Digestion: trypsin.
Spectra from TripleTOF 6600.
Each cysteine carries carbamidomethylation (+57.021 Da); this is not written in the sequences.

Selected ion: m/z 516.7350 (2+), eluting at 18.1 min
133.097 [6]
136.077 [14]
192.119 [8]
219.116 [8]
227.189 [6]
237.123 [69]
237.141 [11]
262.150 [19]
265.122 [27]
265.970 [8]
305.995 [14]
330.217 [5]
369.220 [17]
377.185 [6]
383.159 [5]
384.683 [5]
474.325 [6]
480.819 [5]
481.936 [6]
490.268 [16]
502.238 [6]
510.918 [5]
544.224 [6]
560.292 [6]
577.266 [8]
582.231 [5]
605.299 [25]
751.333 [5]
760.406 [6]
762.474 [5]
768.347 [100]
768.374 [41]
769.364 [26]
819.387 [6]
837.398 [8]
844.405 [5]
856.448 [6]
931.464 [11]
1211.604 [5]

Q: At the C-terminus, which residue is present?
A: Arginine, i.e. R.

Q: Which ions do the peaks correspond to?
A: 136.077 Y immonium | 237.123 a2 | 262.150 y2 | 265.122 b2 | 377.185 y3 | 384.683 y6 2+ | 490.268 y4 | 605.299 y5 | 751.333 y6-NH3 | 768.347 y6

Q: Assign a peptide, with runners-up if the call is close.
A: TYYDIDSR [0.99]

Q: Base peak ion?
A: Ion y6 is the peak at m/z 768.347: the last 6 residues (YDIDSR), charge 1+.